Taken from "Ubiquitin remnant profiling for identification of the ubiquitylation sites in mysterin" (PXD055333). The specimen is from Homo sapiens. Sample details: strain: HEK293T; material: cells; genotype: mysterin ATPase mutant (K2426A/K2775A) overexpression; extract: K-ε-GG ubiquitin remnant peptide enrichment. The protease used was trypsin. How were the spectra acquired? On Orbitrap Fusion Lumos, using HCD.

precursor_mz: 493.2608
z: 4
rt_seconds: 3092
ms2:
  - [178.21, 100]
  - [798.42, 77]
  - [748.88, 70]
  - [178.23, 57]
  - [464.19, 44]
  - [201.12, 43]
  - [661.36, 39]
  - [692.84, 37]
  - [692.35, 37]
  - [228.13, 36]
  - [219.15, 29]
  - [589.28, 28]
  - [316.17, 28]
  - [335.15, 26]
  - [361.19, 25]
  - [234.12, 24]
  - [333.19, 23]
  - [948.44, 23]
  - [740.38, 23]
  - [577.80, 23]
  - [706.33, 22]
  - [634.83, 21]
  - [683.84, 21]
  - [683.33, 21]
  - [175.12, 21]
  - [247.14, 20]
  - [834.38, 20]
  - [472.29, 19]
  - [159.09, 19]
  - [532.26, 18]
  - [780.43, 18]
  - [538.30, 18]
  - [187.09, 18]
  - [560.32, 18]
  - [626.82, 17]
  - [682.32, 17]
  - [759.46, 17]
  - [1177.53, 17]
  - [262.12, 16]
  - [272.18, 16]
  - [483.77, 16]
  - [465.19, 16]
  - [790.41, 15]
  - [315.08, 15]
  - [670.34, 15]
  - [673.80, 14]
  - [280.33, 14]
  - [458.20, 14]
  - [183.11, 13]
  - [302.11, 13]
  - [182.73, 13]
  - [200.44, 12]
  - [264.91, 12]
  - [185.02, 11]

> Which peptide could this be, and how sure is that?
INFVIDNNK(+114.04)HTGAVSAR 0.99

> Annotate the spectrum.
- 798.42: y8
- 748.88: y13^2
- 661.36: y7
- 692.84: y12^2 M+1
- 692.35: y12^2
- 228.13: b2
- 316.17: y3-17
- 361.19: int(NFV)
- 333.19: y3
- 740.38: y13-17^2
- 577.80: y10^2
- 634.83: y11^2
- 683.84: y12-17^2
- 683.33: y12-18^2
- 175.12: y1
- 560.32: y6

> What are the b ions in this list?
b2.

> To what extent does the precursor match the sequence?
The expected m/z is 493.2605, making the error +0.6 ppm.

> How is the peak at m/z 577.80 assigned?
The signal at m/z 577.80 is annotated y10^2: the last 10 residues (NKHTGAVSAR), charge 2+.